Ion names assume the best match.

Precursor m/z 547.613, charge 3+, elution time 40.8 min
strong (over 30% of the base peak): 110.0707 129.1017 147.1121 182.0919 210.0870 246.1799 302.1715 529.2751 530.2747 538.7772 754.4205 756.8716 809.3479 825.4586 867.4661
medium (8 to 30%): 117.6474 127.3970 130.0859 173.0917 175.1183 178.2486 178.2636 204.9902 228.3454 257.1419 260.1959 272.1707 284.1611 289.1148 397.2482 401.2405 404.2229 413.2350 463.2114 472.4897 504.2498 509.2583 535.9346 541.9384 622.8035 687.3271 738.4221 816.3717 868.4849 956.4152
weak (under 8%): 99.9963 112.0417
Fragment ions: 147.1121: y1, 825.4586: y7, 756.8716: y14++, 129.1017: y1-H2O, 110.0707: imm. H, 754.4205: y6, 816.3717: b8, 687.3271: b7, 130.0859: y1-NH3, 413.2350: y7++, 622.8035: b12++, 260.1959: y2, 541.9384: precursor-NH3+++, 404.2229: y7-H2O++, 397.2482: y3
Candidate: KPSADSTEATQQHLK
Match probability: 0.99
Modifications: none
Elemental formula: C68H113N21O26
Matched intensity: 33%
Bonds covered: 7 of 14
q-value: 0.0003
Order taken from the database: P2-T7, T10-Q12

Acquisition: Conditions of this sample: organism: Saccharomyces cerevisiae. Cleaved with trypsin. Peptides were fragmented with HCD.